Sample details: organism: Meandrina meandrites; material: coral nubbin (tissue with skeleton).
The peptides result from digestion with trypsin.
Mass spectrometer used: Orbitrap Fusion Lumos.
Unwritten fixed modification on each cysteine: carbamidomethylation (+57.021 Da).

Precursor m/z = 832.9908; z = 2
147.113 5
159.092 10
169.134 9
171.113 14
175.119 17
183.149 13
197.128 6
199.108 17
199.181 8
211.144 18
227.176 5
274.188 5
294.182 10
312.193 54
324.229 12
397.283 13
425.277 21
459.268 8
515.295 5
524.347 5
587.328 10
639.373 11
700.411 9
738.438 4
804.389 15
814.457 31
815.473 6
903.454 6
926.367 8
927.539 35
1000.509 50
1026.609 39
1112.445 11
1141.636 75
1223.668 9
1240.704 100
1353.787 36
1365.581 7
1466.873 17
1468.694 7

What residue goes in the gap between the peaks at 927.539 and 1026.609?
gap=99.070; residue=valine (V); residue mass=99.068

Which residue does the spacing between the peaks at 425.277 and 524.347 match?
Difference 99.070, in line with valine (V) (residue mass 99.068).

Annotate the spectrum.
175.119 y1 +R; 459.268 y4 +GVQ; 587.328 y5 +Q; 700.411 y6 +I; 814.457 y7 +N; 927.539 y8 +L; 1026.609 y9 +V; 1141.636 y10 +D; 1240.704 y11 +V; 1353.787 y12 +I; 1466.873 y13 +L; 199.108 b2 +TP; 312.193 b3 +L; 425.277 b4 +I; 524.347 b5 +V; 639.373 b6 +D; 738.438 b7 +V; 1223.668 y11-NH3; 294.182 b3-H2O; 171.113 a2; 397.283 a4; 183.149 PL-CO internal; 199.181 LI-CO internal; 211.144 PL internal; 227.176 LI internal; 324.229 PLI internal

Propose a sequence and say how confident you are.
TPLIVDVLNIQGVQR
P(correct): 0.99

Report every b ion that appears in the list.
b2, b3, b4, b5, b6 and b7.